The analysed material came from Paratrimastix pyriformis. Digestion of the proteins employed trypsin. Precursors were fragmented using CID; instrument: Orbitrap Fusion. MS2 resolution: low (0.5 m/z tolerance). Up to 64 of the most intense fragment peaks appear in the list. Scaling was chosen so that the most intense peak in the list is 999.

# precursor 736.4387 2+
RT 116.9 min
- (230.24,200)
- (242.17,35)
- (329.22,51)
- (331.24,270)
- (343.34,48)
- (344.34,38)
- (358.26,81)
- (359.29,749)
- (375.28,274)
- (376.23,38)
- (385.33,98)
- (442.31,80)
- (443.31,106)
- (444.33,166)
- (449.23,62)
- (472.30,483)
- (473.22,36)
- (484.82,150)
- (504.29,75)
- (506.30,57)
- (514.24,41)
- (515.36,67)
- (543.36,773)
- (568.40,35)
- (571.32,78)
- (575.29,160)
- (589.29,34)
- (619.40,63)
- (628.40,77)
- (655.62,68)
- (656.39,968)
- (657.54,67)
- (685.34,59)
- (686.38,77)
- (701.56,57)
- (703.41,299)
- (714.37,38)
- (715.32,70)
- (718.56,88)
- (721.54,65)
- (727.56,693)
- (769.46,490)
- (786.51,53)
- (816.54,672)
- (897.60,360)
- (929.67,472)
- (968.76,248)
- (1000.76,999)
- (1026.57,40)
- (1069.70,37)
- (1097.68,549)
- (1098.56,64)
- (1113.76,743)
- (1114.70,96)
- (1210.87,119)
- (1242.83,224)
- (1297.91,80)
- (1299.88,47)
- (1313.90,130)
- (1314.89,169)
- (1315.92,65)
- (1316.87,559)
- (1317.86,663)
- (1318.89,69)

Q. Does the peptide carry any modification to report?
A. Yes. Modification entry: a TMT 6/10/11-plex tag on the N-terminus.

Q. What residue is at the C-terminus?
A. R, that is, arginine.

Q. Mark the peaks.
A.
* 375.28 = y3 +LSR
* 504.29 = y4 +E
* 575.29 = y5 +A
* 703.41 = y6 +Q
* 816.54 = y7 +L
* 929.67 = y8 +I
* 1000.76 = y9 +A
* 1113.76 = y10 +I
* 359.29 = b1 +[+229.1629]-E
* 472.30 = b2 +I
* 543.36 = b3 +A
* 656.39 = b4 +I
* 769.46 = b5 +L
* 897.60 = b6 +Q
* 968.76 = b7 +A
* 1097.68 = b8 +E
* 1210.87 = b9 +L
* 1297.91 = b10 +S
* 358.26 = y3-NH3
* 685.34 = y6-H2O
* 686.38 = y6-NH3
* 331.24 = a1
* 444.33 = a2
* 515.36 = a3
* 628.40 = a4
* 1069.70 = a8
* 727.56 = prec-H2O^2
* 376.23 = y3 13C
* 473.22 = b2 13C
* 657.54 = b4 13C
* 1098.56 = b8 13C
* 1114.70 = y10 13C

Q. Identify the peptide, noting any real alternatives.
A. {"[+229.1629]-EIAILQAELSR": "confident"}

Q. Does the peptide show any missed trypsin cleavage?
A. No missed sites.

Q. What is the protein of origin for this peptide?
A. Ribosome production factor 1 (PAPYR_6219, A0ABQ8UI52), residues 873 to 883.

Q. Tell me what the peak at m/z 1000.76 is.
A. For m/z 1000.76, the assignment is y9: the last 9 residues (AILQAELSR), charge 1+.

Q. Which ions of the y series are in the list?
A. y3, y4, y5, y6, y7, y8, y9 and y10.